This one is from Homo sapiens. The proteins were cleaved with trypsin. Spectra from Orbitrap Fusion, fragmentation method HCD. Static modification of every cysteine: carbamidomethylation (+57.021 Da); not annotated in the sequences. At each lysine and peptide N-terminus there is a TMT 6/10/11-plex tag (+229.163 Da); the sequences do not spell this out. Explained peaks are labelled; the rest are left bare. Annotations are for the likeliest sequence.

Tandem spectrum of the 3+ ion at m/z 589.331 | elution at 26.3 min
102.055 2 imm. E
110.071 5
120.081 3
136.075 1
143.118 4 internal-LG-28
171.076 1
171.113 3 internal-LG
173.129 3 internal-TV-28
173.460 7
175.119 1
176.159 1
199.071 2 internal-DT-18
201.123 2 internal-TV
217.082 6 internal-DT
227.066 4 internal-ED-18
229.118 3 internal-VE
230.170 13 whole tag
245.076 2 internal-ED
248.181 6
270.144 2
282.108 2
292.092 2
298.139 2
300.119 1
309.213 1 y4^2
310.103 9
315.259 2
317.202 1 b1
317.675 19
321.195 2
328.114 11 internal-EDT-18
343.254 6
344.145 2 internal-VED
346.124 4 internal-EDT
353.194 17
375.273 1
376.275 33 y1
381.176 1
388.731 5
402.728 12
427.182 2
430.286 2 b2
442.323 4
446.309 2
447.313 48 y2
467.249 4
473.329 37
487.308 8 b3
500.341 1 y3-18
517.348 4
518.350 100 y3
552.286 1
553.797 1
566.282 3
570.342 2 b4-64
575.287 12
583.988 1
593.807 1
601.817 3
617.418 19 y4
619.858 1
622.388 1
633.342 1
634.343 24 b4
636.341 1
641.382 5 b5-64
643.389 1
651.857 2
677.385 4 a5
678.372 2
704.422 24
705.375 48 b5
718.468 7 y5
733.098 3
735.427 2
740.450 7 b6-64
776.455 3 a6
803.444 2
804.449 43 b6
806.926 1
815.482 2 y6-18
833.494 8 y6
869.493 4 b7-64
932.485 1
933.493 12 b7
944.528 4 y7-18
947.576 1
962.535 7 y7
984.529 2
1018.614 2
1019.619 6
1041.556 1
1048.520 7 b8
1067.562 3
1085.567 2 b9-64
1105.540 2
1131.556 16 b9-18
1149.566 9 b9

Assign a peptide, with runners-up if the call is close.
1. SLGM(ox)AVEDTVAAK	near certain

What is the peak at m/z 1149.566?
The peak at m/z 1149.566 belongs to b9, i.e. the first 9 residues (SLGMAVEDT), charge 1+.

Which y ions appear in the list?
y1, y2, y3, y4, y5, y6 and y7.